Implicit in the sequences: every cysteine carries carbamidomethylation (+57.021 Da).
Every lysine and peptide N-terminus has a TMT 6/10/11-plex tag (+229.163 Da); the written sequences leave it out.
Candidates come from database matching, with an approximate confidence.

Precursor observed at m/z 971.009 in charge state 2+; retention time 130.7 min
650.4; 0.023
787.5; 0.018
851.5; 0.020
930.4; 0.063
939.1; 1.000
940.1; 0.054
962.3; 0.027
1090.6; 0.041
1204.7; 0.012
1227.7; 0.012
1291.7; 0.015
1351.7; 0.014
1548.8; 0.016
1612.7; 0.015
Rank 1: VNM(ox)FNPTLEAQYIR
Conf.: probable
Next best: nothing close
Mods: oxidation on M3 | Calculated monoisotopic mass: 1940.0029 Da | Bond coverage: 4 of 13 | Protein match: Lactadherin (Mfge8, Q3TDU5) | Position in protein: 234-247 | Measured neutral mass: 1940.003 Da | Residues whose order the peaks leave open: V1-M3, P6-E9, A10-R14
Ion assignments: 650.4 = y(5)+, 851.5 = b(5)+, 930.4 = b(6)-H2O+, 1090.6 = y(9)+, 1204.7 = y(10)+, 1291.7 = b(9)+, 1351.7 = y(11)+

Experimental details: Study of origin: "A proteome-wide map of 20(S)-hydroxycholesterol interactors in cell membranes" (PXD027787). The sample under study is from Mus musculus. Experimental condition: strain: NIH3T3; material: cell lysate; extract: biotinylated 20(S)-hydroxycholesterol probe pulldown; method: TMT6plex labelling, real-time search. Protein digestion was performed with trypsin. The peptide ions were fragmented by CID. Fragment masses are of low resolution, good to about 0.5 m/z.